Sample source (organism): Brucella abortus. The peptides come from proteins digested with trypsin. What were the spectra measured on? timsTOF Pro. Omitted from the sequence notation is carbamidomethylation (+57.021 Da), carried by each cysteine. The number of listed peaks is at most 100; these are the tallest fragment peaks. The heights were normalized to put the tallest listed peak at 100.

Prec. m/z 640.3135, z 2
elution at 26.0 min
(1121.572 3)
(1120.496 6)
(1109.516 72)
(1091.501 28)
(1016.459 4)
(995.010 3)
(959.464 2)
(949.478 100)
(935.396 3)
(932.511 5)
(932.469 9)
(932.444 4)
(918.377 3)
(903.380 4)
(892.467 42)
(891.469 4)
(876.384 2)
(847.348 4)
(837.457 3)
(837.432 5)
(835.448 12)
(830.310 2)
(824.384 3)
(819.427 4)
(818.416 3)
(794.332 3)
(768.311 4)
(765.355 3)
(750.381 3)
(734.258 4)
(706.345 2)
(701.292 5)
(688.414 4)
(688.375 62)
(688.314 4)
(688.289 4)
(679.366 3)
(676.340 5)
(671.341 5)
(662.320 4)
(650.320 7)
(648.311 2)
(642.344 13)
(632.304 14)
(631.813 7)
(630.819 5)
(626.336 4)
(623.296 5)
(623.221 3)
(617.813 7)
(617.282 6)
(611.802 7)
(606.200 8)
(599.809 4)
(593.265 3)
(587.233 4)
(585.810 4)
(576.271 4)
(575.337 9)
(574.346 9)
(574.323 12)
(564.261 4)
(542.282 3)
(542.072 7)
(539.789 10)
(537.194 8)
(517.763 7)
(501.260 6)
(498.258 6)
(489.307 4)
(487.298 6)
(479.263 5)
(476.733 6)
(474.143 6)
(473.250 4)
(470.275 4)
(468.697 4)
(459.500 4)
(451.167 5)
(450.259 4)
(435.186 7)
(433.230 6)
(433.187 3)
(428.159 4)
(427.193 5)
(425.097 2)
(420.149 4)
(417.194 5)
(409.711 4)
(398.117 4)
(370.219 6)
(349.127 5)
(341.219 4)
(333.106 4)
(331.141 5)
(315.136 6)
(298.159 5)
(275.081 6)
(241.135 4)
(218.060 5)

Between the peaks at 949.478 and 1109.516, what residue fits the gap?
Gap 160.038: cysteine (C) with carbamidomethylation, residue mass 160.031.

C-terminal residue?
Arginine, i.e. R.

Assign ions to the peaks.
  218.060 internal CG
  275.081 internal CGG
  331.141 b(3)
  409.711 y(7)-NH3^2
  470.275 y(4)-NH3
  487.298 y(4)
  574.323 y(5)
  611.802 y(11)^2
  631.813 p-NH3^2
  671.341 y(6)-NH3
  688.289 b(7)-H2O
  688.375 y(6)
  818.416 y(7)-NH3
  835.448 y(7)
  892.467 y(8)
  903.380 b(9)-H2O
  932.469 y(9)-NH3
  949.478 y(9)
  1016.459 b(10)-H2O
  1091.501 y(10)-H2O
  1109.516 y(10)

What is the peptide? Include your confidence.
GLCGGFNSQIAR
Assignment confidence: 0.99
Competing matches: none close

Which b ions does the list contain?
b3.

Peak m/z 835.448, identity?
The ion at m/z 835.448 is y(7), corresponding to the last 7 residues (FNSQIAR), charge 1+.

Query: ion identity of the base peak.
m/z 949.478: y(9), the last 9 residues (GGFNSQIAR), charge 1+.